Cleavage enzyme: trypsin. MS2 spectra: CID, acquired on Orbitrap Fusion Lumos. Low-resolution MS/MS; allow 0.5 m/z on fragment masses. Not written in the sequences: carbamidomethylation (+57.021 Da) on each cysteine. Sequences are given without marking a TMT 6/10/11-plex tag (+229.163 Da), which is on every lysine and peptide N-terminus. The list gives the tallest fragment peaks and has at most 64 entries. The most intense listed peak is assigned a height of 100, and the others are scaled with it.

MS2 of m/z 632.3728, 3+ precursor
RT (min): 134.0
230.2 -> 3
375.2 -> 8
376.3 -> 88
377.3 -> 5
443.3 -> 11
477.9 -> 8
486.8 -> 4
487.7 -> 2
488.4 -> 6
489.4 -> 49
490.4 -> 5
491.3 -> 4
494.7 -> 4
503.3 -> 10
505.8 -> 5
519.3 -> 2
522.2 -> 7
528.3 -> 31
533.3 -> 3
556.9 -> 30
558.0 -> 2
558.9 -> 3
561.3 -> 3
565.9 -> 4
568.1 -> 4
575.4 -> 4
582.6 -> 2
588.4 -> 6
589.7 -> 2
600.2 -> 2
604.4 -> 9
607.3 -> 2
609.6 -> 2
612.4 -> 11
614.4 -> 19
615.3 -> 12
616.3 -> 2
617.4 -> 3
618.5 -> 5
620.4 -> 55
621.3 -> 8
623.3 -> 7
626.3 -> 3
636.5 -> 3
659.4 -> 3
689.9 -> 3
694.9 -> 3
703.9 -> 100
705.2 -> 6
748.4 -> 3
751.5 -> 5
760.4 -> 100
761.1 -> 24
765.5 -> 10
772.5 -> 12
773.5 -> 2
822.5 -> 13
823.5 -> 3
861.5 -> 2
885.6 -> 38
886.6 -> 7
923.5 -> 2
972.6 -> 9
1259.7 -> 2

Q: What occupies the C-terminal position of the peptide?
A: Lysine (K).

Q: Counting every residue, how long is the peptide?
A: It has 13 residues.

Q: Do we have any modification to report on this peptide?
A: No, none.

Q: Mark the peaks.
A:
376.3 y1+
377.3 y1+ isotope
443.3 b6++
477.9 b7-H2O++
486.8 b7++
489.4 y2+
490.4 y2+ isotope
505.8 y7++
528.3 b8-H2O++
556.9 b9-H2O++
565.9 b9++
588.4 b3+
618.5 y3-H2O+
636.5 y3+
659.4 b4+
703.9 b11++
760.4 b12++
765.5 y4+
772.5 b5+
773.5 b5+ isotope
822.5 y5+
823.5 y5+ isotope
885.6 b6+
886.6 b6+ isotope
923.5 y6+
972.6 b7+
1259.7 b10+

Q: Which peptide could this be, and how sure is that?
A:
1. NFPALLSTGEFLK, 0.99

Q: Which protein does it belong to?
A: Kelch-like protein 9 (KLHL9, Q9P2J3), residues 180 to 192; the same sequence is also encoded elsewhere (other genes: 1).